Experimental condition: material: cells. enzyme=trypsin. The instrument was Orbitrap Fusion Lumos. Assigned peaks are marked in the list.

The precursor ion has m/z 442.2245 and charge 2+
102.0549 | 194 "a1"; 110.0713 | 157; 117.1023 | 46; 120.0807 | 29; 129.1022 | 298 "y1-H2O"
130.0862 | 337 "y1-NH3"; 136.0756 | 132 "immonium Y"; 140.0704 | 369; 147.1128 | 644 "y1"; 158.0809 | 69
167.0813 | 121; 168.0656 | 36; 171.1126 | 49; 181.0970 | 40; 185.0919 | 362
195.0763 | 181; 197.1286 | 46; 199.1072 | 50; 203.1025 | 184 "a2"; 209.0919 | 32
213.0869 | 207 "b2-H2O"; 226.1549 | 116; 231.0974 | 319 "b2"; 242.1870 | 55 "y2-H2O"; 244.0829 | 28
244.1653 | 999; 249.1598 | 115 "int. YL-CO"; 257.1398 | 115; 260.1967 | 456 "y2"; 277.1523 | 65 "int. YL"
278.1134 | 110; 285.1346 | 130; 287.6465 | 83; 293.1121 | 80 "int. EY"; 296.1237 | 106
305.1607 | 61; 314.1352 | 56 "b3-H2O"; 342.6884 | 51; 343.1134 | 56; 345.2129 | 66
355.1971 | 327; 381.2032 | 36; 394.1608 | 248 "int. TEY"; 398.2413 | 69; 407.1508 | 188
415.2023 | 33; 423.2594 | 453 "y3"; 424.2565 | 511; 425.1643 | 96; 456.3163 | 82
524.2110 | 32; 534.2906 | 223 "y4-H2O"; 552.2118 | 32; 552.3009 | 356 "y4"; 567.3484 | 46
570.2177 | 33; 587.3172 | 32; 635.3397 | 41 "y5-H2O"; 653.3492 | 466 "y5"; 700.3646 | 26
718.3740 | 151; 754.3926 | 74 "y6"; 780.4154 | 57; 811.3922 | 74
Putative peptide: ETTEYLK (99%)
Modified residues: none | Observed mass: 882.434 Da | Order not shown by the fragments: none